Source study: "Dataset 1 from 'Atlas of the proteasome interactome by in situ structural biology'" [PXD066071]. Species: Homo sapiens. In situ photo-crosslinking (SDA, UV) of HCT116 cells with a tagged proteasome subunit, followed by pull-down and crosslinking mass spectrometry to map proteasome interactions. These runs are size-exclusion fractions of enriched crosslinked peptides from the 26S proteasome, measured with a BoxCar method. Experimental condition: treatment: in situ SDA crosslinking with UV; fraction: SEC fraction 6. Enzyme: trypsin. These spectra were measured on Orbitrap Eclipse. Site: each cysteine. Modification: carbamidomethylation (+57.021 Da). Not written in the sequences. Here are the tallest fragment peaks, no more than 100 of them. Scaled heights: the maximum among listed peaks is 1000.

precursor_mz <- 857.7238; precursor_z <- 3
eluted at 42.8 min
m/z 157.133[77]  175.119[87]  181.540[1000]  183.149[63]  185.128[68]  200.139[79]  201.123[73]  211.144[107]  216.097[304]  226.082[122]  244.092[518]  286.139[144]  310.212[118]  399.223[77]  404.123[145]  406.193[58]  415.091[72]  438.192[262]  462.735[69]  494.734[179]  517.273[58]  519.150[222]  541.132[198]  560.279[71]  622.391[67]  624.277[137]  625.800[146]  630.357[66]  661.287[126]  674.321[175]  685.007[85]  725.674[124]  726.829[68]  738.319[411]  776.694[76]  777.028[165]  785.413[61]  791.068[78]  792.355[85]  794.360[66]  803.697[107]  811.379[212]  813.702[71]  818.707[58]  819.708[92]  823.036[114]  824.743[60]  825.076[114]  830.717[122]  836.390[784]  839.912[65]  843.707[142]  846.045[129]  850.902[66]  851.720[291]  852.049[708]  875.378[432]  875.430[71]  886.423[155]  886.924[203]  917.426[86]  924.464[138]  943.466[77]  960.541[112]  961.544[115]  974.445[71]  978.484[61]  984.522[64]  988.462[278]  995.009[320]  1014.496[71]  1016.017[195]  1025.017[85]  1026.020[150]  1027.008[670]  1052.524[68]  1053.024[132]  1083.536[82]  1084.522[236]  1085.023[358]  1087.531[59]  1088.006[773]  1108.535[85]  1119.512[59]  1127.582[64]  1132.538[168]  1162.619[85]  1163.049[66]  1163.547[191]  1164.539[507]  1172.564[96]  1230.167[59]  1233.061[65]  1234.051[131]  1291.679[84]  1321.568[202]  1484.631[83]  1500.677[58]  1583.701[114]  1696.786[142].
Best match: none found